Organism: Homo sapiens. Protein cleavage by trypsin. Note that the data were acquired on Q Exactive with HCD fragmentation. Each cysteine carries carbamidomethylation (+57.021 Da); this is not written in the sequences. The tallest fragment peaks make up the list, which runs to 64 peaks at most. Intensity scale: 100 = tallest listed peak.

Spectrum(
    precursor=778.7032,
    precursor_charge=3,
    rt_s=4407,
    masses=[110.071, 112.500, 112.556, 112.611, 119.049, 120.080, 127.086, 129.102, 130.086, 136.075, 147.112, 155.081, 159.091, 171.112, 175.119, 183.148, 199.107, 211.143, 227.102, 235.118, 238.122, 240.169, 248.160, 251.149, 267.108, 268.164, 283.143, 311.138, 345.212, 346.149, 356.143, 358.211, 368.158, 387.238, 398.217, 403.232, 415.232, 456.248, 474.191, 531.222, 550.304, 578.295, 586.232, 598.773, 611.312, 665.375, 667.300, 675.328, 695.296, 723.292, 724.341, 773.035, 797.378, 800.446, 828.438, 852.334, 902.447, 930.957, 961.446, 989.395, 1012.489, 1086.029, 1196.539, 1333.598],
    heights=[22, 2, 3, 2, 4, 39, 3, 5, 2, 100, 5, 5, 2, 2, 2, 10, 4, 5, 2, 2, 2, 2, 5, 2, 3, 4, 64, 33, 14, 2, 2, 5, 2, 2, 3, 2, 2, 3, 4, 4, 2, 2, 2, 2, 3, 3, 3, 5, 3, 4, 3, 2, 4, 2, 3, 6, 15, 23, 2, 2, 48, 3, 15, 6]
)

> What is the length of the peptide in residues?
Residues: 19.

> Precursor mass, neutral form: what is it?
Result 2333.088 Da; calc: (m/z − 1.00728) × 3.

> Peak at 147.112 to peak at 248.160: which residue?
Taking the difference yields 101.048, in agreement with threonine (T), residue mass 101.048.

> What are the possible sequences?
YFYGPIFIHPEETEHEPTK
Probability: 0.99

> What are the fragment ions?
136.08 is imm. Y, 283.14 is a2, 1012.49 is y17²⁺, 120.08 is imm. F, 311.14 is b2, 930.96 is y16²⁺, 110.07 is imm. H, 902.45 is y15²⁺, 1196.54 is y10, 345.21 is y3, 183.15 is internal-PI-CO, 1333.60 is y11, 147.11 is y1, 129.10 is y1-H2O, 155.08 is internal-GP, 211.14 is internal-PI, 358.21 is internal-PIF, 248.16 is y2, 675.33 is y17³⁺, 723.29 is internal-PEETEH, 797.38 is y13²⁺, 199.11 is internal-PT, 531.22 is b4, 268.16 is internal-GPI, 1086.03 is y18²⁺, 127.09 is internal-GP-CO, 398.22 is internal-FIH, 611.31 is y5, 667.30 is y11²⁺, 267.11 is internal-EH, 456.25 is y4-H2O, 130.09 is y1-NH3, 356.14 is internal-PEE, 171.11 is internal-PT-CO, 415.23 is internal-GPIF, 227.10 is internal-PE, 598.77 is y10²⁺, 235.12 is internal-HP, 368.16 is internal-FYG, 773.04 is parent-NH3³⁺, 251.15 is internal-IH, 586.23 is internal-PEETE